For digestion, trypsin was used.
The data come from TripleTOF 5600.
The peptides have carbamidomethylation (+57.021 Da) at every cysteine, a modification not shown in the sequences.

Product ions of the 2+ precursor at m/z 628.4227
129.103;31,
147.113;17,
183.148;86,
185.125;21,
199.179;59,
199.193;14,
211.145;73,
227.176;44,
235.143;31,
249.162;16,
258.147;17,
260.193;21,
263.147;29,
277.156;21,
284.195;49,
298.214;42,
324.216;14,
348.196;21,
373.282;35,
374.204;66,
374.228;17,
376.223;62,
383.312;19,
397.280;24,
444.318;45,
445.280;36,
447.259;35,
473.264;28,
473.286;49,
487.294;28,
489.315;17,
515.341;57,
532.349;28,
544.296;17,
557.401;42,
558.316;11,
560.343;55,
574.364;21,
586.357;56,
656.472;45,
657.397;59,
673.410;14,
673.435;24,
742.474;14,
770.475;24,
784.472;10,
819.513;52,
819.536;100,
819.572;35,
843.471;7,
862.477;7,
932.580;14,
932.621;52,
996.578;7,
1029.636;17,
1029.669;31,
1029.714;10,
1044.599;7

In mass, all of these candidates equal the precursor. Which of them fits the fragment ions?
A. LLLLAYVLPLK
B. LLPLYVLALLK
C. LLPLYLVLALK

Best fit: B
Matched b and y ions by option: 5 for A, 11 for B and 9 for C.

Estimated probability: 99%
Assigned peaks:
- 147.113: y1+
- 260.193: y2+
- 373.282: y3+
- 444.318: y4+
- 557.401: y5+
- 656.472: y6+
- 819.536: y7+
- 932.621: y8+
- 1029.669: y9+
- 515.341: y9++
- 227.176: b2+
- 129.103: y1-H2O+
- 199.179: a2+
- 284.195: internal VLA
- 298.214: internal LAL
- 376.223: internal LYV
- 397.280: internal VLAL
- 447.259: internal YVLA
- 487.294: internal LPLY
- 586.357: internal PLYVL
- 657.397: internal PLYVLA